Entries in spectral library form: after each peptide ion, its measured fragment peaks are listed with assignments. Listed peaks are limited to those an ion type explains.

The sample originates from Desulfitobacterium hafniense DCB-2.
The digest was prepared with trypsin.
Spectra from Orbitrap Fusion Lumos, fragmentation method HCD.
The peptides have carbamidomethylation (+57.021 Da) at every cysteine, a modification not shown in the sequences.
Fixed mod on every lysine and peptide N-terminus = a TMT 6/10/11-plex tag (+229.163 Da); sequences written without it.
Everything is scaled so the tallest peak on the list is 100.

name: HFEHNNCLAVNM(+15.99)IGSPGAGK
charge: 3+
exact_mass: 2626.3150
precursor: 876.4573
mzs: [110.072, 230.172, 262.088, 285.158, 339.239, 367.232, 376.279, 389.128, 390.706, 433.301, 447.728, 496.238, 504.339, 504.750, 514.302, 561.361, 575.759, 576.253, 584.766, 632.798, 641.308, 643.346, 658.414, 668.315, 676.826, 726.361, 745.447, 752.409, 780.405, 783.382, 784.455, 802.468, 894.449, 915.553, 998.587, 1008.492, 1112.632, 1140.526, 1168.525, 1253.613, 1281.609, 1352.646]
intensities: [8, 24, 12, 5, 4, 13, 12, 4, 11, 26, 27, 6, 12, 33, 11, 25, 5, 10, 49, 5, 24, 33, 100, 6, 27, 7, 18, 10, 16, 10, 6, 48, 12, 16, 7, 8, 7, 7, 10, 6, 13, 9]
ion: ["imm(H)", "cleaved tag", "NM(+15.99) internal", "AVN internal", "a1", "b1", "y1", "NNC internal", "b4++", "y2", "b5++", "b6-NH3++", "y3", "b6++", "b2", "y4", "b7-H2O++", "b7-NH3++", "b7++", "b8-NH3++", "b8++", "b3", "y5", "b9-NH3++", "b9++", "b10++", "y6", "a4", "b4", "b11++", "y7-H2O", "y7", "b5", "y8", "y9-CH4SO", "b6", "y10-CH4SO", "a7", "b7", "a8", "b8", "b9"]
Certainty: firm

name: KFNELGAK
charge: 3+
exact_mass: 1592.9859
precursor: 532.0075
mzs: [230.172, 294.220, 367.756, 376.280, 424.778, 429.308, 447.318, 489.300, 504.340, 526.335, 526.667, 545.842, 574.354, 587.434, 609.873, 610.373, 617.425, 728.458, 746.469, 848.549, 860.513, 949.597, 977.592, 1007.582, 1090.677, 1147.699]
intensities: [85, 18, 10, 29, 34, 7, 21, 79, 100, 17, 26, 21, 26, 14, 9, 9, 48, 6, 16, 12, 19, 11, 20, 27, 9, 9]
ion: ["cleaved tag", "b1++", "b2++", "y1", "b3++", "y2-H2O", "y2", "b4++", "y3", "parent-NH3+++", "parent-NH3+++ iso1", "b5++", "b6++", "b1", "b7++", "b7++ iso1", "y4", "y5-H2O", "y5", "b3", "y6", "a4", "b4", "y7", "b5", "b6"]
Certainty: firm

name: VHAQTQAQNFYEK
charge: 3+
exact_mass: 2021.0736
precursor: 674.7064
mzs: [101.072, 110.072, 120.082, 136.077, 200.105, 209.105, 212.105, 230.116, 230.173, 233.655, 243.111, 269.174, 283.145, 301.154, 301.247, 329.242, 333.204, 374.723, 376.280, 383.729, 438.308, 438.753, 447.758, 466.303, 474.767, 483.278, 487.313, 505.324, 509.346, 537.341, 547.309, 637.406, 665.401, 668.389, 738.454, 748.438, 766.449, 815.459, 866.514, 894.509, 912.477, 929.503, 965.547, 1040.536, 1057.562, 1128.600]
intensities: [22, 10, 18, 15, 18, 7, 9, 15, 69, 29, 6, 11, 8, 7, 19, 49, 56, 66, 68, 21, 14, 24, 29, 100, 6, 23, 15, 86, 13, 82, 6, 12, 55, 91, 7, 19, 24, 38, 6, 23, 10, 30, 15, 11, 7, 7]
ion: ["imm(Q)", "imm(H)", "imm(F)", "imm(Y)", "AQ internal", "HA internal", "QT-H2O internal", "QT internal", "cleaved tag", "b2++", "QN internal", "b3++", "AQT-H2O internal", "AQT internal", "a1", "b1", "b4++", "b5-H2O++", "y1", "b5++", "a2", "b6-H2O++", "b6++", "b2", "b7-NH3++", "b7++", "y2-H2O", "y2", "a3", "b3", "b8++", "a4", "b4", "y3", "a5", "b5-H2O", "b5", "y4", "a6", "b6", "y5-NH3", "y5", "b7", "y6-NH3", "y6", "y7"]
Certainty: firm